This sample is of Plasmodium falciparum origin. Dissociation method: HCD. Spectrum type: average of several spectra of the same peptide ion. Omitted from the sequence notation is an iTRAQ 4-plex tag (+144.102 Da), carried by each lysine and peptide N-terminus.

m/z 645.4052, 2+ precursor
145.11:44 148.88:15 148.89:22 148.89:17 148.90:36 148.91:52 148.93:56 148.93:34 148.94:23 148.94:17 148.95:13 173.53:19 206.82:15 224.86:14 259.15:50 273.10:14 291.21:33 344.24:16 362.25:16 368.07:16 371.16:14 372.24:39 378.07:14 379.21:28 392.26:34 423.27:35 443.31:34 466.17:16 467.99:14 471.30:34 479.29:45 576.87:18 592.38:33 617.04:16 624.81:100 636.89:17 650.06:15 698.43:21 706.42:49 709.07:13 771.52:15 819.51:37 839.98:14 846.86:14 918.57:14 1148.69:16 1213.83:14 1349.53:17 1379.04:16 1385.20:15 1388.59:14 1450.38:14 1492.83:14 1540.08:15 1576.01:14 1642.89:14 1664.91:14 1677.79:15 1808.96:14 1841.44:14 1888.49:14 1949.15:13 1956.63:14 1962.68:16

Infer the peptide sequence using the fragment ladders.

Precursor neutral mass is 1288.796 Da (m/z 645.4052, charge state 2+).

The y series goes from the C-terminus, and its starting value is water plus a proton (19.018):
y2 392.26: +373.24 = a gap (could be K(+144.10) + T, in either order)
y3 479.29: +87.03 = S
y4 592.38: +113.09 = L/I
y5 706.42: +114.04 = N
y6 819.51: +113.09 = L/I
y7 918.57: +99.06 = V
What is left from the last y ion to MH+: 371.23 = a gap (could be A + R, or L/I + N, or Q + V, after taking off the terminal +144.10, in either order)

b series from the N-terminal end, starting value H+ (1.007):
b1 259.15: +258.14 = N with the terminal +144.10
b2 372.24: +113.09 = L/I
b3 471.30: +99.06 = V
b5 698.43: +227.13 = a gap (could be A + R, or L/I + N, or Q + V, in either order)

Together the steps give NLVLNLS[gap 373.24], with each open stretch written as its mass. L = Leu or Ile.

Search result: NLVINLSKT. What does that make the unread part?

373.24: K[+144.1021]T, 373.245 by calculation
Calculated mass 1288.796 Da; observed 1288.796 Da.

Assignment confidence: almost certain, 99%
Peak annotations: y(2) = 392.26 | y(3) = 479.29 | y(4) = 592.38 | y(5) = 706.42 | y(6) = 819.51 | y(7) = 918.57 | b(1) = 259.15 | b(2) = 372.24 | b(3) = 471.30 | b(5) = 698.43 | b(8)-H2O^2+ = 576.87 | a(2) = 344.24 | a(3) = 443.31 | precursor-NH3^2+ = 636.89 | intact tag = 145.11